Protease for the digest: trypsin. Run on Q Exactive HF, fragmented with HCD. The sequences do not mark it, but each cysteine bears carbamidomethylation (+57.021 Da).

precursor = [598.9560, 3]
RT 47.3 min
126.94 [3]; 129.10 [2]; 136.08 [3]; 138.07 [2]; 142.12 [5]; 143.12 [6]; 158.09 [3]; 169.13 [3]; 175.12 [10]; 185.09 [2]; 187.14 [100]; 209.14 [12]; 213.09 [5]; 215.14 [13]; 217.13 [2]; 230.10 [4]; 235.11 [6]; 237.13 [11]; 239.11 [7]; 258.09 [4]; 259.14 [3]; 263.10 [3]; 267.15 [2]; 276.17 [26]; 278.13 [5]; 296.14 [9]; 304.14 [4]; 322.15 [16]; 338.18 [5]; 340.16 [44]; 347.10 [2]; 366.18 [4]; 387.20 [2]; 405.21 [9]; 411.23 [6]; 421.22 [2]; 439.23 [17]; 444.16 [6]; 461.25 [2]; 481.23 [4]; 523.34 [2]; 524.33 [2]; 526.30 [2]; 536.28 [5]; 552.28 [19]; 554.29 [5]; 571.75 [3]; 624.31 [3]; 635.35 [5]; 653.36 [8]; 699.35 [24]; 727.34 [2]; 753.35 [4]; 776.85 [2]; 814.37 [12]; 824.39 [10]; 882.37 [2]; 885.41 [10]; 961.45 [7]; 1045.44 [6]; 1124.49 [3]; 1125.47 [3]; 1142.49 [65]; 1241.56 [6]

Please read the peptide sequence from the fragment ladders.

Precursor m/z = 598.9560, charge = 3+, neutral mass = 1793.846 Da.

y series read C-terminus first; origin at water plus a proton (19.018):
y1 175.12: +156.10 = R
y2 276.17: +101.05 = T
y3 405.21: +129.04 = E
y4 552.28: +147.07 = F
y5 699.35: +147.07 = F
y6 814.37: +115.02 = D
y7 885.41: +71.04 = A
y8 1045.44: +160.03 = C(+57.02)
y9 1142.49: +97.05 = P
y10 1241.56: +99.07 = V
MH+ exceeds the last y ion by 553.29, corresponding to unidentified residues

b ions: N-terminus first, starting mass one proton (1.007):
b2 215.14: +214.13 = a gap (could be L/I + T, in either order)
b 554.29: +339.15 = unidentified residues
b 653.36: +99.07 = V

What the steps support is [214.13][339.15]VPCADFFETR; they leave the rest open.

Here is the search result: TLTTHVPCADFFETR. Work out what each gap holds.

The gap of 214.13 is TL, calculated 214.132.
The gap of 339.15 is TTH, calculated 339.154.
Calculated mass 1793.841 Da; observed 1793.846 Da.

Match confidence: 99%
Peak assignments:
158.09	y1-NH3
175.12	y1
187.14	a2
209.14	internal-HV-CO
215.14	b2
230.10	internal-PC-CO
235.11	internal-DF-CO
237.13	internal-HV
239.11	internal-TH
258.09	internal-PC
259.14	y2-NH3
263.10	internal-DF
276.17	y2
322.15	internal-TTH-H2O
338.18	internal-THV
340.16	internal-TTH
347.10	internal-CAD
387.20	y3-H2O
405.21	y3
439.23	internal-TTHV
444.16	internal-PCAD
526.30	a5
536.28	b5-H2O
552.28	y4
554.29	b5
571.75	y9 2+
635.35	b6-H2O
653.36	b6
699.35	y5
814.37	y6
885.41	y7
1045.44	y8
1124.49	y9-H2O
1125.47	y9-NH3
1142.49	y9
1241.56	y10
Looks chimeric with: FPDFDTIHAEYTGQR (3+, m/z 599.61): y4 461.25, y5 624.31, y6 753.35, y7 824.39, y8 961.45